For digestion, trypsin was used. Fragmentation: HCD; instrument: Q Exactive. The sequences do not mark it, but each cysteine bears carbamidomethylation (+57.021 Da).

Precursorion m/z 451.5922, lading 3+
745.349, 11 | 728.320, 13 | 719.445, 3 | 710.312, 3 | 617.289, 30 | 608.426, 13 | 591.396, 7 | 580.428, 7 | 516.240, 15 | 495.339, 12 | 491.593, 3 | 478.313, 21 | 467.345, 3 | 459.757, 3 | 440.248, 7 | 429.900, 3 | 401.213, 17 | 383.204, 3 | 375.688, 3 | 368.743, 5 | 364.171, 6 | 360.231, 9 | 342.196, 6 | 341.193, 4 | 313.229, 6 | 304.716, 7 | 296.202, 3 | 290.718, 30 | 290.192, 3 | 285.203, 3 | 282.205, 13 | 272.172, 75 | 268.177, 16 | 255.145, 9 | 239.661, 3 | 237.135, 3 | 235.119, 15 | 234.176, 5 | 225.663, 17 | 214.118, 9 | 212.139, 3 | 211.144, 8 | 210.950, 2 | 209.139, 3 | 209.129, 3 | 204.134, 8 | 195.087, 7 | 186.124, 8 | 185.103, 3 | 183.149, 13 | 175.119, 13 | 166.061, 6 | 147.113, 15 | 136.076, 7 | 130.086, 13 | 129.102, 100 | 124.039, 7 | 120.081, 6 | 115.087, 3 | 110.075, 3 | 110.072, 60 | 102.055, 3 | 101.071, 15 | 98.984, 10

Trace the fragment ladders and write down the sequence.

Precursor m/z = 451.5922, charge = 3+, neutral mass = 1351.755 Da.

y ions read from the C-terminal end; the starting point is water plus a proton (19.018):
y1 175.119: +156.101 = R
y2 272.172: +97.053 = P
y3 401.213: +129.041 = E
y4 516.240: +115.027 = D
y5 617.289: +101.049 = T
y6 745.349: +128.060 = Q
Interval from the last y ion to the full peptide (MH+): 607.41 = a stretch that the mass alone does not identify

b ions read from the N-terminal end; the starting point is a proton (1.007):
b2 285.203: +284.196 = a gap (could be K + R, in either order)
b4 495.339: +210.136 = a gap (could be L/I + P, in either order)
b5 608.426: +113.087 = L/I

Putting the steps together: [284.196][210.136]LQTDEPR. This is not a full sequence. L = Leu or Ile.

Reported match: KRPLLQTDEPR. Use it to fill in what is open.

284.196 = KR (calculated 284.196)
210.136 = PL (calculated 210.137)
Calculated mass 1351.757 Da; observed 1351.755 Da.

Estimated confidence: 0.99
Fragment annotation: 101.071 imm Q | 102.055 imm E | 175.119 y1 | 239.661 b4-NH3++ | 255.145 y2-NH3 | 268.177 b2-NH3 | 272.172 y2 | 285.203 b2 | 296.202 b5-NH3++ | 304.716 b5++ | 360.231 b6-NH3++ | 364.171 y6-H2O++ | 368.743 b6++ | 383.204 y3-H2O | 401.213 y3 | 467.345 a4 | 478.313 b4-NH3 | 495.339 b4 | 516.240 y4 | 580.428 a5 | 591.396 b5-NH3 | 608.426 b5 | 617.289 y5 | 728.320 y6-NH3 | 745.349 y6